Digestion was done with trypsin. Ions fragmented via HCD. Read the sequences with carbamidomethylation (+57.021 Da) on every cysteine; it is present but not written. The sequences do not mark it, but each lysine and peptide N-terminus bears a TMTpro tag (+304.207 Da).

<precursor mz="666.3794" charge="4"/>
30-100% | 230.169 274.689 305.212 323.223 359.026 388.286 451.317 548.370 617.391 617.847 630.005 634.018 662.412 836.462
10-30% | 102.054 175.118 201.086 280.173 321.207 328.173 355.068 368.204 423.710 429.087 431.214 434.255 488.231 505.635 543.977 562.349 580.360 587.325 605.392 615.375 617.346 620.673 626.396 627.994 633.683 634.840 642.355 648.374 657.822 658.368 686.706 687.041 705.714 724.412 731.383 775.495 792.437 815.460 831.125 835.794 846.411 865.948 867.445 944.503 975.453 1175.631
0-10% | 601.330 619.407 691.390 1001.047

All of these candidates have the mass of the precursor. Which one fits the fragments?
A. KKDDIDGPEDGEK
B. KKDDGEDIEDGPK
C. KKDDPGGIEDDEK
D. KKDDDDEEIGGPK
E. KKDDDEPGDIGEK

Candidate D, KKDDDDEEIGGPK.

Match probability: 0.99
Fragment ions: {"102.054": "E immonium", "274.689": "y2 2+", "305.212": "tag ion", "451.317": "y1", "505.635": "b5 3+", "543.977": "b6 3+", "548.370": "y2", "605.392": "y3", "630.005": "b8 3+", "662.412": "y4", "686.706": "b10 3+", "687.041": "b10 3+ M+1", "705.714": "b11 3+", "775.495": "y5", "815.460": "b6 2+", "944.503": "b8 2+", "1001.047": "b9 2+"}